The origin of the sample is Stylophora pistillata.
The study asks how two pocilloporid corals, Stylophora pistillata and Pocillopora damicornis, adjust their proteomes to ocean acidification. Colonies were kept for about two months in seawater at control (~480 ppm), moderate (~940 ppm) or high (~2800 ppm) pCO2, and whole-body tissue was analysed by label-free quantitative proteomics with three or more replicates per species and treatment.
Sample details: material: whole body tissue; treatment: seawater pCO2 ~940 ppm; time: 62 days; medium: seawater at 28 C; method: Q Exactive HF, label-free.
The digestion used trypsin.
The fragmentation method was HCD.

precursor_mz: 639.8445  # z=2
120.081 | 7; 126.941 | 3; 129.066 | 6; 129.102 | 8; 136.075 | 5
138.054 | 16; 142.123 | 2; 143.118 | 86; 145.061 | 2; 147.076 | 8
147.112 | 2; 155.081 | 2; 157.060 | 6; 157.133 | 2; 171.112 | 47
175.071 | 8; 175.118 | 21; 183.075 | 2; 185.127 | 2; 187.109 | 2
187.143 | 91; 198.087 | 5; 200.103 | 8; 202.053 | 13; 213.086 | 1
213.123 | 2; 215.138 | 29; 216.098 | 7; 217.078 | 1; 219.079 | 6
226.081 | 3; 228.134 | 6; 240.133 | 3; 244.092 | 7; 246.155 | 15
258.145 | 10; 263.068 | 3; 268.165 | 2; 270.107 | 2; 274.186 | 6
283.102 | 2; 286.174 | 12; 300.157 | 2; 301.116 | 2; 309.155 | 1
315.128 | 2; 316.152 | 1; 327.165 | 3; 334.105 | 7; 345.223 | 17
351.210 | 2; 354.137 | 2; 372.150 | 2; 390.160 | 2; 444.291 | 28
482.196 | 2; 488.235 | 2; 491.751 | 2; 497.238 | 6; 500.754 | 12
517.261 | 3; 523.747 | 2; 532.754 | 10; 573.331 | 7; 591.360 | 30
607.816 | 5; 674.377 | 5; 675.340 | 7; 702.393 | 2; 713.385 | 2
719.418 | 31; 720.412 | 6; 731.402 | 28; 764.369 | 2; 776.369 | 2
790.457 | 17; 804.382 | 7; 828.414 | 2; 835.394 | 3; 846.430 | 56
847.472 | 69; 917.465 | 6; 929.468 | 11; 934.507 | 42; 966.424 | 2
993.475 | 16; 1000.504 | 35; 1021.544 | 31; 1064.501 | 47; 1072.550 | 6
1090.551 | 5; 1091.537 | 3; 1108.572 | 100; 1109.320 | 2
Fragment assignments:
175.118  y1
246.155  y2
345.223  y3
444.291  y4
591.360  y5
719.418  y6
790.457  y7
847.472  y8
934.507  y9
1021.544  y10
1108.572  y11
171.112  b2
258.145  b3
835.394  b9
702.393  y6-NH3
1090.551  y11-H2O
1091.537  y11-NH3
240.133  b3-H2O
327.165  b4-H2O
143.118  a2
129.066  internal GA
145.061  internal SG
147.076  internal SS-CO
157.060  internal SS-H2O
175.071  internal SS
187.109  internal VS
198.087  internal SGA-H2O
200.103  internal AQ
216.098  internal SGA
120.081  imm F
Peptide: AVSSSGAQFVVAR - confident, 99%
Modified residues: none
Theoretical neutral mass: 1277.6728 Da
Mass error: +1.3 ppm
Explained intensity: 53%
Bond coverage: 11 of 12
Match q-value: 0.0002
Protein's organism: Stylophora pistillata